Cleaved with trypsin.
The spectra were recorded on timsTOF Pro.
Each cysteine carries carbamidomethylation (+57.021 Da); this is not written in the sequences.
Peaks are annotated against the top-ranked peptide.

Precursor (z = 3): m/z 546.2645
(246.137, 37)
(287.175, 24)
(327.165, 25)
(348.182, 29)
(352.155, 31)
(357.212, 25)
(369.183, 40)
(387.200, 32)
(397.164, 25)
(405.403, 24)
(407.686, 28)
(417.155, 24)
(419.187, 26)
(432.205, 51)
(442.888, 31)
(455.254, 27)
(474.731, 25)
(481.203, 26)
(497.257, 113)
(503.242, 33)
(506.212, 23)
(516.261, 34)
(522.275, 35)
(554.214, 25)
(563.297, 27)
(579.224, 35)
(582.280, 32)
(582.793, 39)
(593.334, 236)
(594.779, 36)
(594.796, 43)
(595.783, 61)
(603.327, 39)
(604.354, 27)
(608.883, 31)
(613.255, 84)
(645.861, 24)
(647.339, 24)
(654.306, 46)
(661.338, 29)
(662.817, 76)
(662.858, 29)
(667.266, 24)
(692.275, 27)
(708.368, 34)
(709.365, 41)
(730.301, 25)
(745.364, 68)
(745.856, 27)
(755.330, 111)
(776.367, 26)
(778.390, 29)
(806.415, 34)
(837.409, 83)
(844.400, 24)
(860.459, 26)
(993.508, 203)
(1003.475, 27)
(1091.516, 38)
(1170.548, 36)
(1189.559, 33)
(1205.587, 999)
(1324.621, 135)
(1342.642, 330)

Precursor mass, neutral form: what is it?
First m/z − 1.00728, then × 3: 1635.772 Da.

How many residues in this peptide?
13 residues in total.

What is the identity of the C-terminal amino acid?
Arginine, i.e. R.

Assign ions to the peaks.
432.205 [b3]; 497.257 [y8++]; 593.334 [y5]; 594.779 [y10-NH3++]; 613.255 [internal PDRED]; 662.817 [y11-H2O++]; 708.368 [y6]; 745.364 [y12++]; 837.409 [y7]; 993.508 [y8]; 1091.516 [y9-NH3]; 1205.587 [y10]; 1324.621 [y11-H2O]; 1342.642 [y11]

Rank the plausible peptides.
#1 FFHPDREDAALYR, very strong, 99%

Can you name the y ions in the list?
y5, y6, y7, y8, y10, y11 and y12.

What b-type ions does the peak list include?
b3.

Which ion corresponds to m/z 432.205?
It is b3 at m/z 432.205: the first 3 residues (FFH), charge 1+.

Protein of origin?
Complement C3-like (LOC113097363, A0A6P6PBH0, Carassius auratus), residues 1473 to 1485.